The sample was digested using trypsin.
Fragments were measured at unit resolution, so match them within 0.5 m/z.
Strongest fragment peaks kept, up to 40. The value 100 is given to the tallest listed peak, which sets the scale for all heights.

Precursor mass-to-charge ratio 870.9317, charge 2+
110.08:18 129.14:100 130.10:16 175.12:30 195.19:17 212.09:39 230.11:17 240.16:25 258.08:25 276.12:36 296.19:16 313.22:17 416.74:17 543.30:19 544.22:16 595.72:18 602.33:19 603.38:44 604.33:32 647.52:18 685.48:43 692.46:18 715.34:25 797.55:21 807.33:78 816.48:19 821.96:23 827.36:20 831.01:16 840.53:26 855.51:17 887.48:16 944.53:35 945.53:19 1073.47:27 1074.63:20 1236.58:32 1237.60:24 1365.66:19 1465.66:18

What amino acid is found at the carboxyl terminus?
Arginine [R].

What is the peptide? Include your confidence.
M(+15.99)KTQYEQTLAELNR
How sure: 0.99
Other possibilities: none

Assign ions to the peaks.
175.12	y1
602.33	y5
715.34	y6
816.48	y7
944.53	y8
1073.47	y9
1236.58	y10
1465.66	y12
797.55	y13^2
276.12	b2
258.08	b2-H2O
945.53	y8 iso1
1074.63	y9 iso1
1237.60	y10 iso1

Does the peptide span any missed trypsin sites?
The count is 1, after K2.

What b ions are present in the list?
b2.

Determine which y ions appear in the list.
y1, y5, y6, y7, y8, y9, y10, y12 and y13.